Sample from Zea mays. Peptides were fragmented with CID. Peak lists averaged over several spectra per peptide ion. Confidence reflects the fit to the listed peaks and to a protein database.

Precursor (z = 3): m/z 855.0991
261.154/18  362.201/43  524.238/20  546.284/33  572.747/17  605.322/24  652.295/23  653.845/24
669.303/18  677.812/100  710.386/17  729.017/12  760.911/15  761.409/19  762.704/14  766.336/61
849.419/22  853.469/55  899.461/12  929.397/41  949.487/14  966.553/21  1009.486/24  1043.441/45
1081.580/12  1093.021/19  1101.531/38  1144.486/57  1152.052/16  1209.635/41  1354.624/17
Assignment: FITPSPPILDQPLTNYNQDAYR
Probability: 99%
Theoretical neutral mass: 2562.2755 Da | Order not fixed by the main ion series: F1-I2, P4-S5, P6-I8, P12-L13, D19-R22
Fragment ions:
261.15  b2
362.20  b3
524.24  y4
546.28  b5
572.75  y9++
652.30  y5
669.30  y11-NH3++
677.81  y11++
766.34  y6
849.42  p-NH3+++
853.47  b8
929.40  y7
966.55  b9
1009.49  y17++
1043.44  y8
1081.58  b10
1093.02  y19-NH3++
1101.53  y19++
1144.49  y9
1152.05  y20++
1209.64  b11
1354.62  y11